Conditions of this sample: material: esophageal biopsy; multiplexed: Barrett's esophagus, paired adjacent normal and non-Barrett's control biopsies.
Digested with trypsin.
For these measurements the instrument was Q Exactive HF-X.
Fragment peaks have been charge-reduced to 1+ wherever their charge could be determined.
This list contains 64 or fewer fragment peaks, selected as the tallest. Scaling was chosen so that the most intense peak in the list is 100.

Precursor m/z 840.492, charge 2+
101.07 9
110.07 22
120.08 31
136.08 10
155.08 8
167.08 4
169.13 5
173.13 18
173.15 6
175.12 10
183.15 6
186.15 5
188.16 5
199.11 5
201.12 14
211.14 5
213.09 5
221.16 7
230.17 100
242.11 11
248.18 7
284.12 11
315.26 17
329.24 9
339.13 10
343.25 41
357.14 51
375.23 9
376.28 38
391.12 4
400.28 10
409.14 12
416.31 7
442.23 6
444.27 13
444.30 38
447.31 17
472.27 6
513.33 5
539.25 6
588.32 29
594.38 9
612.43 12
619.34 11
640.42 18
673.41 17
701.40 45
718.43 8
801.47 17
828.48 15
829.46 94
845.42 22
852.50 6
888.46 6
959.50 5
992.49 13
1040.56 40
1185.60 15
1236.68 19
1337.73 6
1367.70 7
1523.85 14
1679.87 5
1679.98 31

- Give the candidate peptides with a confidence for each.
    (tmt)-LTPVPDSFFAK(tmt) (0.99)

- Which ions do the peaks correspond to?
  intact tag at 230.17; b1+ at 343.25; y7+ at 1040.56; b2+ at 444.30; y1+ at 376.28; prec+ at 1679.98; F immonium at 120.08; y9+ at 1236.68; b4+ at 640.42; a1+ at 315.26; y2+ at 447.31; y5+ at 828.48; a4+ at 612.43; y3+ at 594.38; a2+ at 416.31; b6+ at 852.50; y10+ at 1337.73